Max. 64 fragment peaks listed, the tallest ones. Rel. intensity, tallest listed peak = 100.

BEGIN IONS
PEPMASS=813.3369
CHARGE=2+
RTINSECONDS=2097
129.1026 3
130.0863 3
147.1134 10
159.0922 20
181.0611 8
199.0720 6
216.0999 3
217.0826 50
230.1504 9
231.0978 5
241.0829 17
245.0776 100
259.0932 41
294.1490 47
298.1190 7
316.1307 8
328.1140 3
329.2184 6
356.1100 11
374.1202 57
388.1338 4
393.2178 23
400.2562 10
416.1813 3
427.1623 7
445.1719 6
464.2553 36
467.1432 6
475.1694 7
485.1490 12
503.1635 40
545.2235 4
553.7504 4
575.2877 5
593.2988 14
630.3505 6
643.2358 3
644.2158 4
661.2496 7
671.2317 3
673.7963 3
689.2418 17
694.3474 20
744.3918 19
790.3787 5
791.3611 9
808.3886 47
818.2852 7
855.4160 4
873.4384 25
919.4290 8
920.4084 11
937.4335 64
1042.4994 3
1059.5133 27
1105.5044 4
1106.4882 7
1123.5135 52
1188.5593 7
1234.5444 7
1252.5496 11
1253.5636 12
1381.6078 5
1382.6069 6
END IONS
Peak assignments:
147.1134	y1
294.1490	y2
393.2178	y3
464.2553	y4
593.2988	y5
694.3474	y6
808.3886	y7
937.4335	y8
1123.5135	y9
1252.5496	y10
1381.6078	y11
245.0776	b2
374.1202	b3
503.1635	b4
689.2418	b5
818.2852	b6
129.1026	y1-H2O
130.0863	y1-NH3
230.1504	y2-CH4SO
329.2184	y3-CH4SO
400.2562	y4-CH4SO
575.2877	y5-H2O
630.3505	y6-CH4SO
744.3918	y7-CH4SO
790.3787	y7-H2O
791.3611	y7-NH3
873.4384	y8-CH4SO
919.4290	y8-H2O
920.4084	y8-NH3
1059.5133	y9-CH4SO
1105.5044	y9-H2O
1106.4882	y9-NH3
553.7504	y9-NH3++
1188.5593	y10-CH4SO
1234.5444	y10-H2O
356.1100	b3-H2O
485.1490	b4-H2O
671.2317	b5-H2O
217.0826	a2
475.1694	a4
661.2496	a5
216.0999	int. NT
231.0978	int. TE
241.0829	int. EE-H2O
259.0932	int. EE
298.1190	int. EW-H2O
316.1307	int. EW
388.1338	int. EEE
416.1813	int. NTEA
427.1623	int. EEW-H2O
445.1719	int. EEW
159.0922	immonium W
1253.5636	y10 13C
1382.6069	y11 13C
Assignment: DEEEWENTEAVM[+15.9949]K (confident)
Calculated mass: 1624.6563 Da
Precursor mass error: +1.8 ppm
Matched intensity: 96%
Backbone bonds with an ion: 11 of 12
From protein: Paraneoplastic antigen-like protein 5 (PNMA5, Q96PV4)
Organism: Homo sapiens
Order not shown by the fragments: D1-E2

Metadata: The sample was taken from Homo sapiens. Enzyme used for proteolysis: trypsin. Fragmentation | HCD.